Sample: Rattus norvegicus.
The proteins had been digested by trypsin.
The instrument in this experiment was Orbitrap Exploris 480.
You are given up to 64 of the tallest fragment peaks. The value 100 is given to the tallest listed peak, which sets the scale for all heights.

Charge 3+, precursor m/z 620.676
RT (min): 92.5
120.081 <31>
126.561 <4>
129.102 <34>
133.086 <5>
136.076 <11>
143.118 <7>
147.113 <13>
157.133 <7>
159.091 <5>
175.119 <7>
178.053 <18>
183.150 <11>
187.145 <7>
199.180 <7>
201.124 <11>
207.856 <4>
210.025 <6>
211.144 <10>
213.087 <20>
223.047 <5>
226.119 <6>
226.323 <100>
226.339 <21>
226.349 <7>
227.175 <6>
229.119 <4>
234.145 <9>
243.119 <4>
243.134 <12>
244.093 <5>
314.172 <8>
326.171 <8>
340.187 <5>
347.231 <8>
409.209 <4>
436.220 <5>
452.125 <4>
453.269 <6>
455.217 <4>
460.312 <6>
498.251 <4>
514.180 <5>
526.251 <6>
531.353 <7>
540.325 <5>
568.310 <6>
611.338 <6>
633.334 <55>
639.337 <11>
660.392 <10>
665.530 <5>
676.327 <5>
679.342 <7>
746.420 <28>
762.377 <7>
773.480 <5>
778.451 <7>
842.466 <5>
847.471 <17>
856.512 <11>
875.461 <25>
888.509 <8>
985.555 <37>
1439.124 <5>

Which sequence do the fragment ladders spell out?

Converting the precursor at m/z 620.676 (3+) to neutral mass gives 1859.006 Da.

The y-ion series, read from the C-terminus, with a start of 19.018 (water plus a proton):
y1 147.113: +128.095 = K
y2 234.145: +87.032 = S
y3 347.231: +113.086 = L/I
y4 460.312: +113.081 = L/I
y5 531.353: +71.041 = A
y6 660.392: +129.039 = E
y7 773.480: +113.088 = L/I
y8 888.509: +115.029 = D
y9 985.555: +97.046 = P
Step from the last y ion to MH+: 874.46 = a gap that this step does not resolve

b-ion ladder, read starting at the N-terminus, from a single proton (1.007):
b? 633.334: +632.327 = a gap that this step does not resolve
b? 746.420: +113.086 = L/I
b? 875.461: +129.041 = E

These steps get as far as <gap 632.327>LEPDLEALLSK, leaving the gaps open. Each L may be isoleucine.

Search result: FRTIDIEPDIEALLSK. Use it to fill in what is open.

FRTID weighs 632.328, for the gap of 632.327.
Total: 1859.004 Da calculated, 1859.006 Da from the precursor.

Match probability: 0.99
Fragment assignments: 633.334: b5, 985.555: y9, 129.102: y1-H2O, 120.081: immonium F, 746.420: b6, 875.461: b7, 847.471: a7, 147.113: y1, 639.337: int PDIEAL, 660.392: y6, 234.145: y2, 888.509: y8, 326.171: int PDI, 314.172: int IEA, 347.231: y3, 531.353: y5, 526.251: int PDIEA, 460.312: y4, 773.480: y7, 340.187: int IEP, 455.217: int DIEP